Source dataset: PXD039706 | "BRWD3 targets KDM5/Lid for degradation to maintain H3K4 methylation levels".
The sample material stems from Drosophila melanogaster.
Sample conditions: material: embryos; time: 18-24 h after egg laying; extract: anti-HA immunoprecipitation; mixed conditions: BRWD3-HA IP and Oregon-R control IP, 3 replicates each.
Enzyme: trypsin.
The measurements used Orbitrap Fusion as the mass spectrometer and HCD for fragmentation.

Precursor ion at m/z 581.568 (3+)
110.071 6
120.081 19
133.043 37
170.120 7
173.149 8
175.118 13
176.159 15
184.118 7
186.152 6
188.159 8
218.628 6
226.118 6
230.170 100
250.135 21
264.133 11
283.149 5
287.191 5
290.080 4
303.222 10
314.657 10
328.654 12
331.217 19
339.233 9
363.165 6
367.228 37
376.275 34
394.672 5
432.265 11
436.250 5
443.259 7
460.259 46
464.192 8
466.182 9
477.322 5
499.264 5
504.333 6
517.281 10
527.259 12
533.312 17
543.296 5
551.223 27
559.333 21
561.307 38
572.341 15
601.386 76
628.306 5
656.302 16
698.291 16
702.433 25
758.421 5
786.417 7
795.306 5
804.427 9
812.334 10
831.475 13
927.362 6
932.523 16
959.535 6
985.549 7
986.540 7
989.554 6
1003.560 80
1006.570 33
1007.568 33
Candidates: {"[TMT6plex]-HC[Carbamidomethyl]EC[Carbamidomethyl]DNFSC[Carbamidomethyl]ER": "secure"}
Modified residues: a TMT 6/10/11-plex tag on the N-terminus, carbamidomethylation on C2, carbamidomethylation on C4 and carbamidomethylation on C9 | Chemical formula: C65[13C]4H104N21[15N]O25S3 | Matched intensity: 35% | Bond coverage: 9 of 10
Ions assigned: imm. H 110.071, imm. F 120.081, imm. C(cam) 133.043, y1 175.118, b1^2 184.118, intact tag 230.170, b2^2 264.133, b3^2 328.654, a1 339.233, b1 367.228, y3 464.192, b5^2 466.182, a2 499.264, b2 527.259, y4 551.223, a3 628.306, b3 656.302, y5 698.291, y6-NH3 795.306, y6 812.334, y7 927.362